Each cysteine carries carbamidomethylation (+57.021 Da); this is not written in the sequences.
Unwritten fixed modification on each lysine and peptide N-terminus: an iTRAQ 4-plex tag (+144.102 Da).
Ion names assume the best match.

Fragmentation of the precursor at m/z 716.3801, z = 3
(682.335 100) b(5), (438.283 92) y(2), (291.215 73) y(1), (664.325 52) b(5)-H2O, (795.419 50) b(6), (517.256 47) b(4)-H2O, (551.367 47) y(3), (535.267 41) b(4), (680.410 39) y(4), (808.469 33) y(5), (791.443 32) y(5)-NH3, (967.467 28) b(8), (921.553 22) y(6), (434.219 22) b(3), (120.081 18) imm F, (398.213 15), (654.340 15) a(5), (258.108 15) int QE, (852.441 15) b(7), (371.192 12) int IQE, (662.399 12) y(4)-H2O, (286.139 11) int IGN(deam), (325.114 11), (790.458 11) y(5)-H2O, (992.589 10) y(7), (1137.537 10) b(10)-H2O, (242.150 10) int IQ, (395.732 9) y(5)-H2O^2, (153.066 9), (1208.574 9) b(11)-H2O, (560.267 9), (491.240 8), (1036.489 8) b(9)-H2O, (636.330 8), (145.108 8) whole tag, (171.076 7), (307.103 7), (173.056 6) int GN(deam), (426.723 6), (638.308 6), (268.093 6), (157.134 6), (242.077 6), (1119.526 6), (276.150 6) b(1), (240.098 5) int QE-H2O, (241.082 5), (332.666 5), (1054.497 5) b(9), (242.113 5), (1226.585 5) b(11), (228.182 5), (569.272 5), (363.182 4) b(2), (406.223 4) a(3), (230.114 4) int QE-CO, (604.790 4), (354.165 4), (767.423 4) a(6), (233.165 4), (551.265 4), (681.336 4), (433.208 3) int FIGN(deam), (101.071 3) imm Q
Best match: MSATFIGN(deam)STAIQELFK
Est. probability: 99%
Calculated mass: 2146.1224 Da
Precursor mass error: -1.8 ppm
Intensity explained: 85%
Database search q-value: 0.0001
Precursor neutral mass: 2146.118 Da
Order not fixed by the main ion series: none

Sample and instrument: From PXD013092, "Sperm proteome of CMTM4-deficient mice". The sample was taken from Mus musculus. Recorded for this sample: material: sperm; itraq mix: Cmtm4 knockout and wild type. The proteins were cleaved with trypsin. The measurements were made on Q Exactive.